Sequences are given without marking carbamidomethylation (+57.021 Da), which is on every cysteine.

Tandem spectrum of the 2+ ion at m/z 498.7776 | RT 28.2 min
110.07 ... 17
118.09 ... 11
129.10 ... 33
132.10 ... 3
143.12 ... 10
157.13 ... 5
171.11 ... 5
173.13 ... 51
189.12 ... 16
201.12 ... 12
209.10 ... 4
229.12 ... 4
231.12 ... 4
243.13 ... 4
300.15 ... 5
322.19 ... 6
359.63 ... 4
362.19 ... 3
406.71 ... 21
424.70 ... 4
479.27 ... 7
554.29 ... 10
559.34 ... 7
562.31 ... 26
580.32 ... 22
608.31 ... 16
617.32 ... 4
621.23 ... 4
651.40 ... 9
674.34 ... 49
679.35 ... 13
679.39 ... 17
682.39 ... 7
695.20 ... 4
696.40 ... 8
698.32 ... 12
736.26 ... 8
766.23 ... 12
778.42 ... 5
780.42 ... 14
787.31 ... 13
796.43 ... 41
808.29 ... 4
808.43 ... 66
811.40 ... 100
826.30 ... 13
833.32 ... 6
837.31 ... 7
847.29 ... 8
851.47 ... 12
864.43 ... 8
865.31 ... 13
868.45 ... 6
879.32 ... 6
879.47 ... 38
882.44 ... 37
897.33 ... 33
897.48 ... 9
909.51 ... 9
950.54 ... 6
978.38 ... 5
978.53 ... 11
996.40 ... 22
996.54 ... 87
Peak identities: 996.54 (parent), 808.43 (b7), 173.13 (a2), 796.43 (y7), 879.47 (b8), 562.31 (b5-18), 580.32 (b5), 110.07 (imm. H), 189.12 (y2), 201.12 (b2), 851.47 (a8), 118.09 (y1), 554.29 (y5), 909.51 (y8), 682.39 (y6), 479.27 (int NKHV), 778.42 (y7-18), 300.15 (y3-18), 171.11 (y2-18)
Proposed sequence: SLNKHVEAV, 99%
Modifications: none
Molecular formula: C43H73N13O14
Mass error: +0.7 ppm
Share of listed intensity explained: 43%
Cleavages seen: 7 of 8
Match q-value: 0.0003
From protein: Small glutamine-rich tetratricopeptide repeat-containing protein alpha (SGTA, O43765)
Probable co-eluting peptide: LAHGERAEL, 2+, precursor 498.27. Ions: 132.10 (y1), 322.19 (b3), 617.32 (y5), 674.34 (y6), 811.40 (y7), 864.43 (b8), 882.44 (y8)

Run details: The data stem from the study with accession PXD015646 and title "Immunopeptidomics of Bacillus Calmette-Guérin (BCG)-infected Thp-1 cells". Sample conditions: organism: Homo sapiens infected with Mycobacterium bovis BCG; strain: THP-1; material: macrophage-like cells (PMA-differentiated); treatment: infection with BCG-GFP; extract: HLA class I-bound peptides (W6/32 immunoprecipitation); fraction: pooled odd HPLC fractions. Note that the peptides were measured with no protease digestion. The experiment used Orbitrap Fusion Lumos as its mass spectrometer.